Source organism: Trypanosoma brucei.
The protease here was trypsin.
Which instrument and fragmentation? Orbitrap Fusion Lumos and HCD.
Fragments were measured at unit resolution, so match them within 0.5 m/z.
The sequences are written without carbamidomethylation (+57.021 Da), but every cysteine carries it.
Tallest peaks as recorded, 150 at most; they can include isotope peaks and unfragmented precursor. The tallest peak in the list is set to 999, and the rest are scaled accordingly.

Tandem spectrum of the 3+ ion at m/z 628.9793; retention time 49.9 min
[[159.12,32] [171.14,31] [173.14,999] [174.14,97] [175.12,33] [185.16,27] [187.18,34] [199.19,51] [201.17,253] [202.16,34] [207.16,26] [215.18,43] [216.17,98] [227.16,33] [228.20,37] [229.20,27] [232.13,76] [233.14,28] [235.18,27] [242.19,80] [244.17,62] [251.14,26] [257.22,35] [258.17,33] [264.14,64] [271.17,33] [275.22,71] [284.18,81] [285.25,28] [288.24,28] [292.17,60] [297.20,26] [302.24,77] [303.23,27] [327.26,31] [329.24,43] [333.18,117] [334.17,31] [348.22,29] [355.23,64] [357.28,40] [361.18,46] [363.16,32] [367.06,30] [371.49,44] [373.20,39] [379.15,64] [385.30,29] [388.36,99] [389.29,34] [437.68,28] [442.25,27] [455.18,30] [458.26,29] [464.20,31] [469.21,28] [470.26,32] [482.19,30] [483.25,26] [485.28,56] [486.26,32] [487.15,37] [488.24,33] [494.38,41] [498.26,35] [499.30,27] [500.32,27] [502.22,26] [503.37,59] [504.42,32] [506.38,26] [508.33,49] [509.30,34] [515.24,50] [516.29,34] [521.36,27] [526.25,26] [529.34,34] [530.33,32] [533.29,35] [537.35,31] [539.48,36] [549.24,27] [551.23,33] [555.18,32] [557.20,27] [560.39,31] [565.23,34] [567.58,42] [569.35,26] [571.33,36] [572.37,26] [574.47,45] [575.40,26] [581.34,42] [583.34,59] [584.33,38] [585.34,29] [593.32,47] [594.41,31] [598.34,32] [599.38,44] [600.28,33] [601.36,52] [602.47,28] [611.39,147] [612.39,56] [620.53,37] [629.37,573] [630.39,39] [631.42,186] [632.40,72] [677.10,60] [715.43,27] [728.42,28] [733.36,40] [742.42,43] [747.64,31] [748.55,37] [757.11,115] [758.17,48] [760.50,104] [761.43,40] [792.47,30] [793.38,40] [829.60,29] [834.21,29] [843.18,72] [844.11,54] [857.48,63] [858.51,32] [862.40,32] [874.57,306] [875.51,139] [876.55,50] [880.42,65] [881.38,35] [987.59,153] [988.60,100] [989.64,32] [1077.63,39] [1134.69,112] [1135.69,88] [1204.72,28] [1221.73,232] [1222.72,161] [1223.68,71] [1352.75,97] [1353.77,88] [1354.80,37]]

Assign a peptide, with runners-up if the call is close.
SLTACMSFINEGADLKK
Reliability: secure, 99%

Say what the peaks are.
173.14 a2, 201.17 b2, 275.22 y2, 284.18 b3-18, 302.24 b3, 388.36 y3, 389.29 y3 M+1, 503.37 y4, 533.29 b5, 574.47 y5, 611.39 y11^2, 631.42 y6, 632.40 y6 M+1, 757.11 y13^2, 760.50 y7, 761.43 y7 M+1, 874.57 y8, 875.51 y8 M+1, 987.59 y9, 988.60 y9 M+1, 1134.69 y10, 1135.69 y10 M+1, 1221.73 y11, 1222.72 y11 M+1, 1352.75 y12, 1353.77 y12 M+1

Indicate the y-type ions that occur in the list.
y2, y3, y4, y5, y6, y7, y8, y9, y10, y11, y12 and y13.

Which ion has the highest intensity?
The m/z 173.14 peak is a2, meaning the first 2 residues (SL), charge 1+, minus CO.

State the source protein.
Uncharacterized protein (Tb08.29H22.400, Q57W10), residues 301 to 317.